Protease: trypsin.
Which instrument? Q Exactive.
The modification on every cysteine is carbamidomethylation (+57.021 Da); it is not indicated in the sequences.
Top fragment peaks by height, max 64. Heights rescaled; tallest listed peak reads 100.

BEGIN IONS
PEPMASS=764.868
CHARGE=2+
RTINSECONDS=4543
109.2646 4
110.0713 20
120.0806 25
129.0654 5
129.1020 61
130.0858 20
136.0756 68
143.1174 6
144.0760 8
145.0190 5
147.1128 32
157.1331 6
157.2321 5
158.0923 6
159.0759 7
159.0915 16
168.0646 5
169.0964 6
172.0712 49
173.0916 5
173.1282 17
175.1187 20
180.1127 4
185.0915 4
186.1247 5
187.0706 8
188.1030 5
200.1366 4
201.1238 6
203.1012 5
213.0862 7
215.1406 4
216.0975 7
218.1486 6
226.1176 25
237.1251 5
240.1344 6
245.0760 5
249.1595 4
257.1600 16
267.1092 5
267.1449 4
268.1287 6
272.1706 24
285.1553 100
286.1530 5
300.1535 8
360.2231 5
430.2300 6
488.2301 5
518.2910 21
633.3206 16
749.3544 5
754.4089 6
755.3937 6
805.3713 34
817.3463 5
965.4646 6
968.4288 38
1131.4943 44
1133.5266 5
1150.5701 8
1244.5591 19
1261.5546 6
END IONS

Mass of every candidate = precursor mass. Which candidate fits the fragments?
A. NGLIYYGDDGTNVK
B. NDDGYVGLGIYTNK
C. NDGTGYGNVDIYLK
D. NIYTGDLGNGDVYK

A

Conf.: near certain, 99%
Annotation: 147.1128 is y1; 360.2231 is y3; 518.2910 is y5; 633.3206 is y6; 805.3713 is y8; 968.4288 is y9; 1131.4943 is y10; 172.0712 is b2; 285.1553 is b3; 129.1020 is y1-H2O; 130.0858 is y1-NH3; 267.1449 is b3-H2O; 268.1287 is b3-NH3; 144.0760 is a2; 257.1600 is a3; 159.0759 is GT internal; 188.1030 is TN-CO internal; 216.0975 is TN internal; 136.0756 is imm. Y